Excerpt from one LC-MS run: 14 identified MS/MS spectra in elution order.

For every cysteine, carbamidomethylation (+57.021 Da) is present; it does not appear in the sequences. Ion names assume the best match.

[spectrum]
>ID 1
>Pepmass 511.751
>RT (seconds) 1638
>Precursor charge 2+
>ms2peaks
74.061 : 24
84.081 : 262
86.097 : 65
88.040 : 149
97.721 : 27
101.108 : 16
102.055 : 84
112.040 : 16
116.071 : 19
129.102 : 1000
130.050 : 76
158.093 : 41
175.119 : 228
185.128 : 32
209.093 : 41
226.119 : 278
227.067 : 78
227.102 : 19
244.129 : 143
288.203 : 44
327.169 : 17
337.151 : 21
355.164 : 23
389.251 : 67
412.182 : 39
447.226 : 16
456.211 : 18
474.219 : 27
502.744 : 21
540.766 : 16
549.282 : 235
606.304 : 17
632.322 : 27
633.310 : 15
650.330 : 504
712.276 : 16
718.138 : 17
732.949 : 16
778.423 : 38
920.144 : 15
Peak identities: 175.119 y(1) +R, 288.203 y(2) +I, 389.251 y(3) +T, 549.282 y(4) +C, 650.330 y(5) +T, 778.423 y(6) +K, 447.226 y(7) 2+ +D, 130.050 b(1) +(ac)-S, 474.219 b(4) +DKT, 158.093 y(1)-NH3, 632.322 y(5)-H2O, 227.067 b(2)-H2O, 355.164 b(3)-H2O, 456.211 b(4)-H2O, 102.055 a(1), 502.744 precursor-H2O 2+, 244.129 int(DK), 74.061 immonium T, 84.081 immonium K-NH3, 86.097 immonium L/I, 88.040 immonium D, 101.108 immonium K
Call: (ac)-SDKTCTIR
Estimated confidence: very high
PTMs: acetylation on the N-terminus; Protein: 40S ribosomal protein S24 (CHLRE_10g456200v5, A8I0I1)

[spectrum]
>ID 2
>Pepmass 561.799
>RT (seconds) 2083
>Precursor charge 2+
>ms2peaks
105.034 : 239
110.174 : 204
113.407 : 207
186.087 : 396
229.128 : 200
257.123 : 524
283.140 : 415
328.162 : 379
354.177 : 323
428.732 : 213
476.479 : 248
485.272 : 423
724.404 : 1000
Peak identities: 485.272 y(5), 724.404 y(8) +PAA, 186.087 b(3) +GGA, 257.123 b(4) +A, 328.162 b(5) +A, 229.128 a(4)
Call: GGAAAAPAAPSGPK
Estimated confidence: high
PTMs: none; Protein: Uncharacterized protein (CHLRE_02g091450v5, A0A2K3E198)

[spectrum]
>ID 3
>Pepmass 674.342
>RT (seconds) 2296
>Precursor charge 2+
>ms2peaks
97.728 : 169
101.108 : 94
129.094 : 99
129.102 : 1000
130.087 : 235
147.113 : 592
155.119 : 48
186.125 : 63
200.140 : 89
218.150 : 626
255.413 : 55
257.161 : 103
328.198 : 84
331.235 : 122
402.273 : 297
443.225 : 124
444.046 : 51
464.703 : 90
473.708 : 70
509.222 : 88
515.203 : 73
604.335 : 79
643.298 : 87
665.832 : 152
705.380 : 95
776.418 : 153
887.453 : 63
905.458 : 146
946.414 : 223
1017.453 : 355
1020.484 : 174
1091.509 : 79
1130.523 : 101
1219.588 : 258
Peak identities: 147.113 y(1) +K, 218.150 y(2) +A, 331.235 y(3) +L, 402.273 y(4) +A, 604.335 y(6) +SD, 705.380 y(7) +T, 776.418 y(8) +A, 905.458 y(9) +E, 1020.484 y(10) +D, 1091.509 y(11) +A, 1219.588 y(13) +GA, 186.125 b(2) +KG, 257.161 b(3) +A, 328.198 b(4) +A, 443.225 b(5) +D, 643.298 b(7) +EA, 946.414 b(10) +TSD, 473.708 b(10) 2+, 1017.453 b(11) +A, 509.222 b(11) 2+, 1130.523 b(12) +L, 129.102 y(1)-H2O, 130.087 y(1)-NH3, 200.140 y(2)-H2O, 887.453 y(9)-H2O, 464.703 b(10)-H2O 2+, 101.108 a(1), 665.832 precursor-NH3 2+
Call: KGAADEATSDALAK
Estimated confidence: very high
PTMs: none; Protein: Uncharacterized protein (CHLRE_13g581600v5, A8HTX7)

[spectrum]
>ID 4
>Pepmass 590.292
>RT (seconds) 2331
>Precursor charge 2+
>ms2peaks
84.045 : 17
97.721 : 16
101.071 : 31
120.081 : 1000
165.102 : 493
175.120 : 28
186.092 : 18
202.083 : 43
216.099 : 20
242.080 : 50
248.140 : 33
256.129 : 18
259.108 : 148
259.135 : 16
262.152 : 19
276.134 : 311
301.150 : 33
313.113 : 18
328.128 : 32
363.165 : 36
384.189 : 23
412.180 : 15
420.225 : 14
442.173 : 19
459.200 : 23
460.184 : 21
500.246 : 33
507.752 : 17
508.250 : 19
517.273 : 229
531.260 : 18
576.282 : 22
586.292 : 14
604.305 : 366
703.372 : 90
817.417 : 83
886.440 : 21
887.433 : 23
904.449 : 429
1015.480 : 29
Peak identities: 175.120 y(1) +R, 262.152 y(2) +S, 420.225 y(4) +AS, 517.273 y(5) +P, 259.135 y(5) 2+, 604.305 y(6) +S, 703.372 y(7) +V, 817.417 y(8) +N, 904.449 y(9) +S, 276.134 b(2) +FQ, 363.165 b(3) +S, 576.282 b(5) +NV, 500.246 y(5)-NH3, 586.292 y(6)-H2O, 886.440 y(9)-H2O, 887.433 y(9)-NH3, 1015.480 y(10)-NH3, 507.752 y(10)-H2O 2+, 508.250 y(10)-NH3 2+, 259.108 b(2)-NH3, 459.200 b(4)-H2O, 460.184 b(4)-NH3, 248.140 a(2), 202.083 int(SN), 216.099 int(QS), 256.129 int(SPA), 301.150 int(SNV), 84.045 immonium Q-NH3, 101.071 immonium Q, 120.081 immonium F
Call: FQSNVSPASSR
Estimated confidence: very high
PTMs: none; Protein: Uncharacterized protein (CHLRE_14g615450v5, A0A2K3CXJ4)

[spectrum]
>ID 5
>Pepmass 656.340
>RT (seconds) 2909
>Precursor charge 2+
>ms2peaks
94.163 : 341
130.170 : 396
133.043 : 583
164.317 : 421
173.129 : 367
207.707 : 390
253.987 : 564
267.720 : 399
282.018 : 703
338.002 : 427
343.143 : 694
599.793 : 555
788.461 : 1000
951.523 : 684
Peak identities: 788.461 y(7), 951.523 y(8) +Y, 599.793 y(10) 2+ +SC, 343.143 b(3)-H2O, 173.129 a(2), 133.043 immonium C(cam)
Call: ISCYVTVRGEK
Estimated confidence: high
PTMs: only the fixed ones

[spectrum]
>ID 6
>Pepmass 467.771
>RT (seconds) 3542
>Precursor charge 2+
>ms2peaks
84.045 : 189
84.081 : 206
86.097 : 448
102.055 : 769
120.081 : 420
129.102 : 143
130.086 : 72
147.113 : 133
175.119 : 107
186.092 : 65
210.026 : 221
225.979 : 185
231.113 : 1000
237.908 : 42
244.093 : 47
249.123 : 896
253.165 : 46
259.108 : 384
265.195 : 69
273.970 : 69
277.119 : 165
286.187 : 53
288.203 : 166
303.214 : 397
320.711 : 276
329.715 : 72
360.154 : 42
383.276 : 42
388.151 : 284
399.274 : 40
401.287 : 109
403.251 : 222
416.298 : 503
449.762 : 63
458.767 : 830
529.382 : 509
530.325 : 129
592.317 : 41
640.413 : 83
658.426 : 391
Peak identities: 147.113 y(1) +K, 303.214 y(2) +R, 416.298 y(3) +I, 529.382 y(4) +L, 265.195 y(4) 2+, 658.426 y(5) +E, 329.715 y(5) 2+, 403.251 y(6) 2+ +F, 277.119 b(2) +EF, 129.102 y(1)-H2O, 130.086 y(1)-NH3, 286.187 y(2)-NH3, 399.274 y(3)-NH3, 640.413 y(5)-H2O, 320.711 y(5)-H2O 2+, 259.108 b(2)-H2O, 388.151 b(3)-H2O, 102.055 a(1), 249.123 a(2), 458.767 precursor-H2O 2+, 383.276 int(LIR), 84.045 immonium E-H2O, 84.081 immonium K-NH3, 86.097 immonium L/I, 120.081 immonium F
Call: EFELIRK
Estimated confidence: very high
PTMs: none

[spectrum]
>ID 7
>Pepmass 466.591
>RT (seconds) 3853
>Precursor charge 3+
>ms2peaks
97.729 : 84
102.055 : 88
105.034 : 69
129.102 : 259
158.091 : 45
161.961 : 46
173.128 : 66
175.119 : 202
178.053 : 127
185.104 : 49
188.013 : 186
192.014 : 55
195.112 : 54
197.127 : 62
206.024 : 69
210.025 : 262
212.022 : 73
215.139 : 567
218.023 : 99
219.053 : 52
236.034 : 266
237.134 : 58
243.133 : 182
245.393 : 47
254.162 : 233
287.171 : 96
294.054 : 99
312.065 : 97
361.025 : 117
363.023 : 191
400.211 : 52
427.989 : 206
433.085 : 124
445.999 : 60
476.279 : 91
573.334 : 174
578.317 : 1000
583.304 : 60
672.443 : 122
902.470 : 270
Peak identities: 175.119 y(1) +R, 476.279 y(4) +TSL, 573.334 y(5) +P, 287.171 y(5) 2+, 902.470 y(8) +PMT, 578.317 y(10) 2+ +PR, 243.133 b(2) +LE, 158.091 y(1)-NH3, 215.139 a(2), 254.162 int(PR), 583.304 int(PRPMT), 102.055 immonium E
Call: LEPRPMTPTSLR
Estimated confidence: high
PTMs: none; Protein: Large ribosomal subunit protein uL3m (CHLRE_01g022250v5, A0A2K3E681)

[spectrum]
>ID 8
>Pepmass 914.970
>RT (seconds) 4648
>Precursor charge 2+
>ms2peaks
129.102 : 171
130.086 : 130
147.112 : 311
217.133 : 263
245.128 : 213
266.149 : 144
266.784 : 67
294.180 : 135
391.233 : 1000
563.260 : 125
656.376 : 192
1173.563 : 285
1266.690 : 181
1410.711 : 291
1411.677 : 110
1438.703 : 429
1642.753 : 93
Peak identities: 147.112 y(1) +K, 294.180 y(2) +F, 391.233 y(3) +P, 656.376 y(6) +PPA, 1266.690 y(13), 563.260 b(4), 1173.563 b(11), 1438.703 b(14) +PPA, 129.102 y(1)-H2O, 130.086 y(1)-NH3, 1410.711 a(14), 217.133 int(PF-CO), 245.128 int(PF), 266.149 int(PPA)
Call: NYERPAQISGGPPAPFK
Estimated confidence: high
PTMs: none; Protein: Mitochondrial glycoprotein (CHLRE_10g447100v5, A0A2K3DAY3)

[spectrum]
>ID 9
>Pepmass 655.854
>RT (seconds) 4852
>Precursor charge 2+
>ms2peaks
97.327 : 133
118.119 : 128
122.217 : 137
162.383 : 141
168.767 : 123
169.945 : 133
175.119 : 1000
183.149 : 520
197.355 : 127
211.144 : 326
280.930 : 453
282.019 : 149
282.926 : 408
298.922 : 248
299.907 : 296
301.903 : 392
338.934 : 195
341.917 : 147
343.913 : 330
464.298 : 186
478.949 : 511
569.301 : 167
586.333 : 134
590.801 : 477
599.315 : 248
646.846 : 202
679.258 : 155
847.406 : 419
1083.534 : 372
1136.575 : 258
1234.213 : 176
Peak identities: 175.119 y(1) +R, 847.406 y(6), 599.315 y(9) 2+ +PPR, 211.144 b(2) +LP, 464.298 b(4) +PR, 1136.575 b(9), 1083.534 y(8)-NH3, 590.801 y(9)-NH3 2+, 183.149 a(2), 646.846 precursor-H2O 2+
Call: LPPRPYPWER
Estimated confidence: high
PTMs: none

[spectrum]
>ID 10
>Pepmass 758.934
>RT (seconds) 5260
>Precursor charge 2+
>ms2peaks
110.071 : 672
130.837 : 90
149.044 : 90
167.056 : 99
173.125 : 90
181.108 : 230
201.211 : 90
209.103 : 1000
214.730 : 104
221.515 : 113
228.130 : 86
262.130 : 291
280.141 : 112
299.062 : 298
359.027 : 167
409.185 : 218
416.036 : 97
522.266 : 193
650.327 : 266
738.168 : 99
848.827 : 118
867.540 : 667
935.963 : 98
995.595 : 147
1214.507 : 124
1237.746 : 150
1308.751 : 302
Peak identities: 867.540 y(9), 995.595 y(10) +Q, 1237.746 y(12) +EL, 1308.751 y(13) +A, 209.103 b(2) +HA, 280.141 b(3) +A, 409.185 b(4) +E, 522.266 b(5) +L, 650.327 b(6) +Q, 262.130 b(3)-H2O, 181.108 a(2), 110.071 immonium H
Call: HAAELQPAVAAAVLR
Estimated confidence: high
PTMs: none; Protein: Uncharacterized protein (CHLRE_14g615450v5, A0A2K3CXJ4)

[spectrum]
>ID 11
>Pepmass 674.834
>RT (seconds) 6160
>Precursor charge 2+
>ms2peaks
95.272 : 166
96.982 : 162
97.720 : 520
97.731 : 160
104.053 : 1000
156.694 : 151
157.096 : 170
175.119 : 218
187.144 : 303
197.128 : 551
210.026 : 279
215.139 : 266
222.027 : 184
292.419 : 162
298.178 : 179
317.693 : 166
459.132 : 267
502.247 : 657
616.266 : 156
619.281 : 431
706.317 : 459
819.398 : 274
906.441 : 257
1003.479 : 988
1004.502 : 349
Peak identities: 175.119 y(1) +R, 619.281 y(5), 706.317 y(6) +S, 819.398 y(7) +L, 906.441 y(8) +S, 1003.479 y(9) +P, 502.247 y(9) 2+, 215.139 b(2) +LT, 197.128 b(2)-H2O, 187.144 a(2), 298.178 int(PSL), 104.053 immonium M
Call: LTMPSLSPTMDR
Estimated confidence: very high
PTMs: none

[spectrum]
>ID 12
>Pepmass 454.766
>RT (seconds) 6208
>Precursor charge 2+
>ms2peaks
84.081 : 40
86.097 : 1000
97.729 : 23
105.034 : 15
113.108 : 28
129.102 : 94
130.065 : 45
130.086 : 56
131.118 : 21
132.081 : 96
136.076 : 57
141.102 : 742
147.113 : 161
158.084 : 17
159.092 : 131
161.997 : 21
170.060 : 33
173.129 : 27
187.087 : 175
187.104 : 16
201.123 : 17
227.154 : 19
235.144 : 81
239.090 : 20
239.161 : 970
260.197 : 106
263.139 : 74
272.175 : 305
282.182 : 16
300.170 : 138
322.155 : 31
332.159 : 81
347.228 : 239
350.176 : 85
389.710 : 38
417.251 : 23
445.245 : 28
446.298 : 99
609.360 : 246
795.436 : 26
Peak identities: 147.113 y(1) +K, 260.197 y(2) +L, 347.228 y(3) +S, 446.298 y(4) +V, 609.360 y(5) +Y, 795.436 y(6) +W, 300.170 b(2) +LW, 129.102 y(1)-H2O, 130.086 y(1)-NH3, 389.710 y(6)-NH3 2+, 272.175 a(2), 173.129 int(SL-CO), 201.123 int(SL), 235.144 int(YV-CO), 263.139 int(YV), 84.081 immonium K-NH3, 86.097 immonium L/I, 136.076 immonium Y, 159.092 immonium W
Call: LWYVSLK
Estimated confidence: very high
PTMs: none; Protein: Large ribosomal subunit protein uL29m (CHLREDRAFT_143749, A0ABF7PHG6)

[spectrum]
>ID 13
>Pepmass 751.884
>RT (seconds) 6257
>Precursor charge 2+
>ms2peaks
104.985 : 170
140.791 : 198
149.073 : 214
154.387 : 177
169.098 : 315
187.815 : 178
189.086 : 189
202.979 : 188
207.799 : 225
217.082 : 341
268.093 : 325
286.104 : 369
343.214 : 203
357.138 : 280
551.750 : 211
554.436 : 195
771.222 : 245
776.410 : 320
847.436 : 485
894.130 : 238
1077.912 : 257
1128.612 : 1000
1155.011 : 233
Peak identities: 776.410 y(7), 847.436 y(8) +A, 1128.612 y(11) +PAI, 217.082 b(2) +DT, 286.104 b(3)-H2O, 357.138 b(4)-H2O, 189.086 a(2), 169.098 int(AP)
Call: DTSAPAIATWTAAAR
Estimated confidence: high
PTMs: none; Protein: Uncharacterized protein (CHLRE_14g615450v5, A0A2K3CXJ4)

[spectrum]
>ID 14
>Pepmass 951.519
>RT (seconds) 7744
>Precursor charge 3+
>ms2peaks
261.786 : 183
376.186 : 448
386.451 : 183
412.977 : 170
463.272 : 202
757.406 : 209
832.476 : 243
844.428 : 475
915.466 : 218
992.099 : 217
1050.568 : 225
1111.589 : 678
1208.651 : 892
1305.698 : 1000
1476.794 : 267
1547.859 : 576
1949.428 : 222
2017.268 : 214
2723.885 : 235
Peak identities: 757.406 y(9), 844.428 y(10) +S, 915.466 y(11) +A, 1111.589 y(13) +PV, 1208.651 y(14) +P, 1305.698 y(15) +P, 376.186 b(3) +LFD, 1547.859 b(15)
Call: LFDLINPHVATLAAAPPPVASGSGAAAAPR
Estimated confidence: high
PTMs: none; Protein: Uncharacterized protein (CHLRE_03g145867v5, A0A2K3DVD3)

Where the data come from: Sample species: Chlamydomonas reinhardtii. Methanol/ammonium acetate precipitation, DTT reduction, iodoacetamide alkylation, trypsin digestion; nanoLC (C18, 160 min gradient) on Q Exactive Plus, positive mode DDA, HCD top10. Proteins were cut into peptides with trypsin.